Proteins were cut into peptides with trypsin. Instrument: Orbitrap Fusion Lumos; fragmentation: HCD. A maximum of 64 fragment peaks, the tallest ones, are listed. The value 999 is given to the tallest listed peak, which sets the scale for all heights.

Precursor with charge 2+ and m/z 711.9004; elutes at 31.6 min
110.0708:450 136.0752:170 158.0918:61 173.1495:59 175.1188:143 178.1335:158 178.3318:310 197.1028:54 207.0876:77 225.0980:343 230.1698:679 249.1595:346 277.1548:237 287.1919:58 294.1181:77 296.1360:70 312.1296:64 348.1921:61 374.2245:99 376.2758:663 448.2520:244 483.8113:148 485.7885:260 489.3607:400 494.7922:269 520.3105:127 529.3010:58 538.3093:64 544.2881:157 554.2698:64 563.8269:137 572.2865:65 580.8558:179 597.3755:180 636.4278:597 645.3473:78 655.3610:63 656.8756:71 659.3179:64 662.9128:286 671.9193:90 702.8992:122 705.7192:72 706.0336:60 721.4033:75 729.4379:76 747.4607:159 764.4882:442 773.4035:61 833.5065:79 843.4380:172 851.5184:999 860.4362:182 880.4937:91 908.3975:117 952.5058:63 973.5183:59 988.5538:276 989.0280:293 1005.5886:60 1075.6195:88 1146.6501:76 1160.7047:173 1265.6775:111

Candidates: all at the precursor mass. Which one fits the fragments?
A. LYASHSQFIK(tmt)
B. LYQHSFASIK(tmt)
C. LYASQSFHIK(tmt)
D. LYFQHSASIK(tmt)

A, LYASHSQFIK(tmt).

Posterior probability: 99%
Peak assignments:
110.0708  immonium H
136.0752  immonium Y
197.1028  int. SH-CO
207.0876  int. SH-H2O
225.0980  int. SH
230.1698  intact tag
249.1595  a2
277.1548  b2
294.1181  int. SHS-H2O
296.1360  int. ASH
312.1296  int. SHS
348.1921  b3
376.2758  y1
485.7885  y6-H2O++
489.3607  y2
494.7922  y6++
529.3010  y7-H2O++
538.3093  y7++
544.2881  a5
554.2698  b5-H2O
572.2865  b5
636.4278  y3
655.3610  y9++
659.3179  b6
702.8992  precursor-H2O++
747.4607  y4-NH3
764.4882  y4
833.5065  y5-H2O
851.5184  y5
1075.6195  y7
1146.6501  y8